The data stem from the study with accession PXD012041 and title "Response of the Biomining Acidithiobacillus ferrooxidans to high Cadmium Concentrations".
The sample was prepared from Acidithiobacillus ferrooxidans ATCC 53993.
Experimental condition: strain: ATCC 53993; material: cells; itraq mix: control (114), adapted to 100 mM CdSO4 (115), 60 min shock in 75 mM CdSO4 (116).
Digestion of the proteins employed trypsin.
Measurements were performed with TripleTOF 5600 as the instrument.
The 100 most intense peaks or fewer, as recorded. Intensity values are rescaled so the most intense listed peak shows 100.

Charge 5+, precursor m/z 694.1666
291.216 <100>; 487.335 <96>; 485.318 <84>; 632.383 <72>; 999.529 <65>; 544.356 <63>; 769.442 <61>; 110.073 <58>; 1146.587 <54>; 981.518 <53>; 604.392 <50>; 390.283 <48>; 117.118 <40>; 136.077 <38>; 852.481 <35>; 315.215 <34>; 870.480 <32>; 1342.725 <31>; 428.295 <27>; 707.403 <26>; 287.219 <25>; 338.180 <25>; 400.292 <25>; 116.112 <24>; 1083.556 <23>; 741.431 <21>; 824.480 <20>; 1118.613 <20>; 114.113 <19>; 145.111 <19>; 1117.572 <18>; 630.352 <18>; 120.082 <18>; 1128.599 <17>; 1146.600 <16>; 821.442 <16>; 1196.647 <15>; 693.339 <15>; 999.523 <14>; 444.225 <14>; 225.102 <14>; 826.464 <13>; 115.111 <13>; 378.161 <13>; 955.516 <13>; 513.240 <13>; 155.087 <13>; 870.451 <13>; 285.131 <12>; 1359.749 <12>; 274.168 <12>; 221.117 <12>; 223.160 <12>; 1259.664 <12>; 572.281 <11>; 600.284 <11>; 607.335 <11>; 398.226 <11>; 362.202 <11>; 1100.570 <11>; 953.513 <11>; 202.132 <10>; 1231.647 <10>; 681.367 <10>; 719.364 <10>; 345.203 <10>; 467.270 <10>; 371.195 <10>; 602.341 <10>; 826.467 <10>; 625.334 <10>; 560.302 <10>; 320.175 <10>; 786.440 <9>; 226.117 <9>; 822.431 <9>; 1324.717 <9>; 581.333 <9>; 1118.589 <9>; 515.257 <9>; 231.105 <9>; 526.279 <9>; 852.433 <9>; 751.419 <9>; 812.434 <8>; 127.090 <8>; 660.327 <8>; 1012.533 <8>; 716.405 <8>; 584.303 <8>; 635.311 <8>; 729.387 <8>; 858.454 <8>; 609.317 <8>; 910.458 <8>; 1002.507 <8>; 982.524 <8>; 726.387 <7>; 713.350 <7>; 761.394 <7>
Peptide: (itraq4)-GLIGFHTEFLTATSGTGVISHIFDNYGPVK(itraq4) (prob. 99%)
Molecular formula: C155[13C]6H244N38[15N]2O45; Calculated monoisotopic mass: 3465.8176 Da; Mass error: -6.1 ppm; Intensity explained: 63%; Backbone bonds with an ion: 17 of 29; Precursor neutral mass: 3465.797 Da; Order taken from the database: T11-A12, T13-H21, F23-Y26
Labelled peaks: 110.073 immonium H, 114.113 reporter ion, 115.111 reporter ion, 116.112 reporter ion, 117.118 reporter ion, 120.082 immonium F, 136.077 immonium Y, 145.111 tag ion, 202.132 b(1), 287.219 a(2), 291.216 y(1), 315.215 b(2), 338.180 ISH internal, 390.283 y(2), 428.295 b(3), 485.318 b(4), 487.335 y(3), 513.240 HIFD internal, 544.356 y(4), 604.392 a(5), 630.352 b(10)++, 632.383 b(5), 716.405 b(12)++, 769.442 b(6), 852.481 b(7)-H2O, 870.480 b(7), 981.518 b(8)-H2O, 982.524 b(8)-H2O iso1, 999.529 b(8), 1083.556 y(8), 1118.613 a(9), 1128.599 b(9)-H2O, 1146.600 b(9), 1196.647 y(9), 1259.664 b(10), 1342.725 b(11)-H2O